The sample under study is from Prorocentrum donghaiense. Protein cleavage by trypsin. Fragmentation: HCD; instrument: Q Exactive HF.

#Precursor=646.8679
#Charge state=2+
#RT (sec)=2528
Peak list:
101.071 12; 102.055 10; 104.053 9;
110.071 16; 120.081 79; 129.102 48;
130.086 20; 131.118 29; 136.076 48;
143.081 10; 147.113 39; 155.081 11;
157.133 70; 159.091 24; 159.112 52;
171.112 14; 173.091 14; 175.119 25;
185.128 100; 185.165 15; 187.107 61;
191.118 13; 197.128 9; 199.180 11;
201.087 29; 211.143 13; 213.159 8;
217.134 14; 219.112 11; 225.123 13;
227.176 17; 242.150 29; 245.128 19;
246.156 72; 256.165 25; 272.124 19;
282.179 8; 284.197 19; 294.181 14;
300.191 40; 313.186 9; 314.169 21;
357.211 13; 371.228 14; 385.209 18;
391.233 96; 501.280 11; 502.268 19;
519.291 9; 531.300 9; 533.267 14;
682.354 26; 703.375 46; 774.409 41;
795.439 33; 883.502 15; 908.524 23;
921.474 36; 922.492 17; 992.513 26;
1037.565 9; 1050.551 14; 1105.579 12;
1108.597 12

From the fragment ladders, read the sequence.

The precursor has m/z 646.8679 and charge 2+, which gives a neutral mass of 1291.721 Da.

In the y series, reading runs from the C-terminus and begins at water plus a proton (19.018):
y1 147.113: +128.095 = K
y2 294.181: +147.068 = F
y3 391.233: +97.052 = P
y4 519.291: +128.058 = Q
y5 682.354: +163.063 = Y
y6 795.439: +113.085 = L/I
y7 908.524: +113.085 = L/I
y8 1037.565: +129.041 = E
y9 1108.597: +71.032 = A
Remaining mass between the last y ion and MH+: 184.13 = a gap that may be A + L/I (this step gives no order)

b series read N-terminus first; origin at a proton (1.007):
b2 185.128: +184.121 = a gap that may be A + L/I (this step gives no order)
b3 256.165: +71.037 = A
b4 385.209: +129.044 = E

From these steps alone: [184.121 Da]AELLYQPFK. L is written for L/I.

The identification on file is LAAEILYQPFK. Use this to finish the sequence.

The gap of 184.121 is LA, calculated 184.121.
Peptide mass: 1291.718 Da (calculated).

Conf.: confident, 99%
Peaks accounted for:
147.113,y1
294.181,y2
391.233,y3
519.291,y4
682.354,y5
795.439,y6
908.524,y7
1037.565,y8
1108.597,y9
185.128,b2
256.165,b3
385.209,b4
129.102,y1-18
130.086,y1-17
501.280,y4-18
502.268,y4-17
157.133,a2
357.211,a4
272.124,int(AAE)
314.169,int(AEI)
101.071,immonium Q
102.055,immonium E
120.081,immonium F
136.076,immonium Y